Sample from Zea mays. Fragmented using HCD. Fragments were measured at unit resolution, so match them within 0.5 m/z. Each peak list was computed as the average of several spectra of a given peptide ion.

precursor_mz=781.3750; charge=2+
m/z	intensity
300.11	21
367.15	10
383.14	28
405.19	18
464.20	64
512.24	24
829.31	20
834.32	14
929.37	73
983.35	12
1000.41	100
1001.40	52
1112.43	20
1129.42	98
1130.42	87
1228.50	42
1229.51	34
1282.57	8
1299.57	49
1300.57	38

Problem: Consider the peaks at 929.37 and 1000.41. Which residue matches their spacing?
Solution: The spacing comes out at 71.04. That corresponds to alanine (A), residue mass 71.04.

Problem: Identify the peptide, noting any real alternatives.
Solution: VYAVEATNMAEHAR, confident, 99%

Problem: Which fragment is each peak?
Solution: [(383.14, "y3"), (512.24, "y4"), (929.37, "y8"), (1000.41, "y9"), (1129.42, "y10"), (1228.50, "y11"), (1299.57, "y12"), (983.35, "y9-NH3"), (1112.43, "y10-NH3"), (1282.57, "y12-NH3"), (405.19, "a4"), (1001.40, "y9 isotope"), (1130.42, "y10 isotope"), (1229.51, "y11 isotope"), (1300.57, "y12 isotope")]